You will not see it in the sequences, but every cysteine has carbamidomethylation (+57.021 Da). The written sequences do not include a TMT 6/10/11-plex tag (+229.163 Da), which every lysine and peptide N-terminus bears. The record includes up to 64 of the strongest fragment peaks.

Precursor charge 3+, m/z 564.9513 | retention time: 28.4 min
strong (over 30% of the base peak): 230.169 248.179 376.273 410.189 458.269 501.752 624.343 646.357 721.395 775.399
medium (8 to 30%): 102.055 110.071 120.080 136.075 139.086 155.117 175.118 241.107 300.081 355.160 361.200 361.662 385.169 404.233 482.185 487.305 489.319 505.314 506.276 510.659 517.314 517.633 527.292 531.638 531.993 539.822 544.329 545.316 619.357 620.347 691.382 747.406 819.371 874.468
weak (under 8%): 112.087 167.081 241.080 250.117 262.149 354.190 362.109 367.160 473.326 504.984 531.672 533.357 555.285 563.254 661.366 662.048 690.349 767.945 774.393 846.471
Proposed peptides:
- SSIEEVPPS[Phospho]PVSR	0.99
PTMs: phosphorylation on S9
Precursor mass error: -0.8 ppm
Backbone bonds with an ion: 9 of 12
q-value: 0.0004
Measured neutral mass: 1691.832 Da
Annotation: 102.055 [immonium E] | 112.087 [immonium R-NH3] | 175.118 [y1] | 230.169 [intact tag] | 262.149 [y2] | 361.200 [y7-H3PO4(2+)] | 361.662 [y6(2+)] | 362.109 [int. PPS[Phospho]] | 404.233 [b2] | 410.189 [y7(2+)] | 458.269 [y4] | 489.319 [a3] | 517.314 [b3] | 527.292 [y5-H3PO4] | 624.343 [y6-H3PO4] | 646.357 [b4] | 721.395 [y7-H3PO4] | 747.406 [a5] | 775.399 [b5] | 819.371 [y7] | 846.471 [a6] | 874.468 [b6]

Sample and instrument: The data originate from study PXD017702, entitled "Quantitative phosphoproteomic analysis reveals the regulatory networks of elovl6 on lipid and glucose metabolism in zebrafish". Taxonomy: Danio rerio. Experimental condition: material: liver; extract: IMAC phosphopeptide enrichment; tmt mix: wild type and elovl6 knockout livers. Proteins were proteolysed with trypsin. For these measurements the instrument was Q Exactive Plus and fragmentation was done by HCD.